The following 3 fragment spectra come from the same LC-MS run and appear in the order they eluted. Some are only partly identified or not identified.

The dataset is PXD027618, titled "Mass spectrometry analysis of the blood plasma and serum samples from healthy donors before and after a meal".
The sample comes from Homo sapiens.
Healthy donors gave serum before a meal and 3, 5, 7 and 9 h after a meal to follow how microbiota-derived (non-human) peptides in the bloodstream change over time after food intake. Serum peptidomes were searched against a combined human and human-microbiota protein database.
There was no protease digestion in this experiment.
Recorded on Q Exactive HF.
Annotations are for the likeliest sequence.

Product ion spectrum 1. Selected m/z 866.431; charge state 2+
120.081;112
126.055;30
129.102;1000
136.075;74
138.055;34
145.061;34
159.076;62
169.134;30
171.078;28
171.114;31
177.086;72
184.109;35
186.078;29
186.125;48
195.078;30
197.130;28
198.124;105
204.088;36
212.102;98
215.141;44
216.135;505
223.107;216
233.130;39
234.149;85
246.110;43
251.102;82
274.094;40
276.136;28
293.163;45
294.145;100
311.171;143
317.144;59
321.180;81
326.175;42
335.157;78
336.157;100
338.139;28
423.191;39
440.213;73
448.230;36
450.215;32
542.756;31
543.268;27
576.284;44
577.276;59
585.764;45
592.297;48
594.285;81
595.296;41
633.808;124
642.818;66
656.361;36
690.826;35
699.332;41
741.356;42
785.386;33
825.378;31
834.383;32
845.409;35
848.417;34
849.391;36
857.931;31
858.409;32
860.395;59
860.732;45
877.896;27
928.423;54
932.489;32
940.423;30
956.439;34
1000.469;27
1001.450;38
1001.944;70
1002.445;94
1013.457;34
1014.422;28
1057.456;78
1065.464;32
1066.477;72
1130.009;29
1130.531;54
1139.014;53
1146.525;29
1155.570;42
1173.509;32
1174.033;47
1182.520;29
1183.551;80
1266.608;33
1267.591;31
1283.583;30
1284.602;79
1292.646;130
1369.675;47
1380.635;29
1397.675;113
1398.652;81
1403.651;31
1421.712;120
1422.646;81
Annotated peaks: y2-H2O = 159.076; y2 = 177.086; a2 = 184.109; b2-NH3 = 195.078; b2 = 212.102; int GST = 246.110; b3-H2O = 293.163; b3-NH3 = 294.145; b3 = 311.171; y4-H2O = 317.144; int PVE = 326.175; y4 = 335.157; b4-NH3 = 423.191; b4 = 440.213; y5 = 448.230; b10++ = 542.756; b11++ = 592.297; b12-H2O++ = 633.808; b12++ = 642.818; b13-NH3++ = 690.826; b13++ = 699.332; b14-NH3++ = 741.356; precursor-NH3++ = 857.931; y9 = 932.489; b9 = 956.439; b10-H2O = 1066.477; a11 = 1155.570; b11 = 1183.551; b12-H2O = 1266.608; b12-NH3 = 1267.591; b12 = 1284.602; y13 = 1292.646; b13-NH3 = 1380.635; b13 = 1397.675; y14-H2O = 1403.651; y14 = 1421.712
Best hit: NPVEGSTDRQVTITGSA (confidence 0.99)
Probable second peptide in the scan: SYSKQFTSSTSYNRGDSTFESKS (3+, m/z 865.39): y2 = 234.149; b2 = 251.102; y3 = 321.180; b3 = 338.139; y4 = 450.215; b5 = 594.285

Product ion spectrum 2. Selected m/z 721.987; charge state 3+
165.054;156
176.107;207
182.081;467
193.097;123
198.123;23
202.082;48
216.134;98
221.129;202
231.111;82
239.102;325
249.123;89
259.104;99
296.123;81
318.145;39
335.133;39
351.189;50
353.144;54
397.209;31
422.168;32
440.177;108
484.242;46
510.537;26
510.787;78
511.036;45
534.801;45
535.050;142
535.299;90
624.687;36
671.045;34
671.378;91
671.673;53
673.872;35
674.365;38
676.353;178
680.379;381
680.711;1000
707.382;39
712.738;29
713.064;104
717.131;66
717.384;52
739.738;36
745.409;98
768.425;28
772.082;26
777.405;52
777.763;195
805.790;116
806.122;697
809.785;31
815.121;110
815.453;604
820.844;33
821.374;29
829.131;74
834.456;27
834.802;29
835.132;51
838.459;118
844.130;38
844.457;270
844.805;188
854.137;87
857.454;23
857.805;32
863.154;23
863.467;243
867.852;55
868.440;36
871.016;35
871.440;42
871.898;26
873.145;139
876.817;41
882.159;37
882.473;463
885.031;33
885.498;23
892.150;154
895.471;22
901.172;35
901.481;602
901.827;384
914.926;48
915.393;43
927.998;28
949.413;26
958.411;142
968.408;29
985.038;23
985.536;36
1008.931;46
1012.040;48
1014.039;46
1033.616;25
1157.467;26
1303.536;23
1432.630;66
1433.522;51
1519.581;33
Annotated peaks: y1 = 182.081; a2 = 221.129; b2-H2O = 231.111; b2 = 249.123; b3-H2O = 318.145; y3 = 397.209; y4 = 484.242; y14++ = 820.844; y16++ = 914.926; y17-H2O++ = 949.413; y17++ = 958.411; y18++ = 1008.931; b12 = 1303.536
Best hit: FTSSTSYNRGDSTFESKSY (confidence 0.90)

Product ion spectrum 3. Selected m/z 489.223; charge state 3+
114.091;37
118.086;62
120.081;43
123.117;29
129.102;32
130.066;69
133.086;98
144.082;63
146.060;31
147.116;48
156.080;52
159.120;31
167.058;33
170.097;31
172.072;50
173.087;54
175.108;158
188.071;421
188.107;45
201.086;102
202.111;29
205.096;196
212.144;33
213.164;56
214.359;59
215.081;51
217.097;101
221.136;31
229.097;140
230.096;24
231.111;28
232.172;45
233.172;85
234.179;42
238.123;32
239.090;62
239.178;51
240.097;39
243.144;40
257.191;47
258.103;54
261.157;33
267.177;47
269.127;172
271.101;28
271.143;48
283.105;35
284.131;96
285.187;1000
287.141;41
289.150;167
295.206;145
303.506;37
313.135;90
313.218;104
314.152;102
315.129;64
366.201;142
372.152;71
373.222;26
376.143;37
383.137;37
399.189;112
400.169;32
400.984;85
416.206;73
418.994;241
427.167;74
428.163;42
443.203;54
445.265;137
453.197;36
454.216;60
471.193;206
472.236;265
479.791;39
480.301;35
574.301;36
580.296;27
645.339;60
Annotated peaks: a3 = 144.082; y1 = 156.080; b3 = 172.072; b4 = 229.097; b4 isotope = 230.096; b7 = 400.169
Best hit: GGGGGGGGGGGGGAAGAGGALH (confidence 0.55); else QPDSSNHSVSPDPV (confidence 0.10)
The evidence is split between these peptides.